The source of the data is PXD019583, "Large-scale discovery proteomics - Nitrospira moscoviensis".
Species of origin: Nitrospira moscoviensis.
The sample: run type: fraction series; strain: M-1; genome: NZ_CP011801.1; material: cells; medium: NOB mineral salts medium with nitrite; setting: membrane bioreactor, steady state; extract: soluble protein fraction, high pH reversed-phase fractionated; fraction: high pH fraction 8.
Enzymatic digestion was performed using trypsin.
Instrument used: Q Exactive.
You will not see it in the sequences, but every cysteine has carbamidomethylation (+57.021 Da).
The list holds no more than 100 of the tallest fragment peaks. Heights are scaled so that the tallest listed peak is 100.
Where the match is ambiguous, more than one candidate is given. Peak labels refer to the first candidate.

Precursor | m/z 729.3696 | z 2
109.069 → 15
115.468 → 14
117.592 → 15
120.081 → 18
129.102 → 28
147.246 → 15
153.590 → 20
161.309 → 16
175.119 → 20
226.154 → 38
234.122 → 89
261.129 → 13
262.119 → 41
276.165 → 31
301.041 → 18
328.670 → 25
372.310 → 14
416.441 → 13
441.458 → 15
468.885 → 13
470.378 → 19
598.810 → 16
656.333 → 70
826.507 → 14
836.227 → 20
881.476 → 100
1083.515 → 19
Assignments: y1 +R (175.119), y2 +T (276.165), y6 (656.333), y6^2 (328.670), y8 +PK (881.476), y11^2 +LSD (598.810), b2 +NF (262.119), a2 (234.122), int. PK (226.154), imm. F (120.081)
Top candidate: NFLSDPKPPGETR (confidence 0.90)
PTMs: none; Molecular formula: C64H100N18O21; Mass error: -4.4 ppm; Cleavages seen: 5 of 12; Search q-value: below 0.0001; From protein: Glycosyltransferase 2-like domain-containing protein (NITMOv2_3494, A0A0K2GG15); Position in protein: 199-211; Measured neutral mass: 1456.725 Da; Order not fixed by the main ion series: N1-F2, L3-D5, P6-K7, P8-E11